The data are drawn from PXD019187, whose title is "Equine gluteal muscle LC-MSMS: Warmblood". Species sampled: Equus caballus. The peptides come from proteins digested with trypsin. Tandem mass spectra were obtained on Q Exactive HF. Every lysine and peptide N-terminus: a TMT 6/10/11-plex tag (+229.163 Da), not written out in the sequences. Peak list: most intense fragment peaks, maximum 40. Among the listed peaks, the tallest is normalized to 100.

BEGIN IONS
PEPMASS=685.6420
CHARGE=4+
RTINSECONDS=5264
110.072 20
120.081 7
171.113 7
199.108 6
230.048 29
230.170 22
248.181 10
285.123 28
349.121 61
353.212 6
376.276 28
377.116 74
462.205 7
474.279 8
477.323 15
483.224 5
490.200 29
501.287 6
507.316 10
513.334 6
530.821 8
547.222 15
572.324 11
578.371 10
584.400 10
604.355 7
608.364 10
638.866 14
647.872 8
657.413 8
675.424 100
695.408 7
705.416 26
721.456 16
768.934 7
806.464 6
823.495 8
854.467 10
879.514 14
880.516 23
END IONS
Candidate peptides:
  GIALHPELFSIENGLLTPTMK (secure, 99%)
Calculated mass: 2738.5447 Da; Explained intensity: 33%; Cleavages seen: 13 of 20; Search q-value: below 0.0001; Observed mass: 2738.539 Da
Annotated peaks: imm. H = 110.072, imm. F = 120.081, tag ion = 230.170, y4++ = 353.212, y1 = 376.276, b7++ = 474.279, y2 = 507.316, b8++ = 530.821, b4 = 584.400, b9++ = 604.355, y3 = 608.364, b10-H2O++ = 638.866, b10++ = 647.872, b11-H2O++ = 695.408, y4 = 705.416, b5 = 721.456, b12++ = 768.934, y5 = 806.464, b14++ = 854.467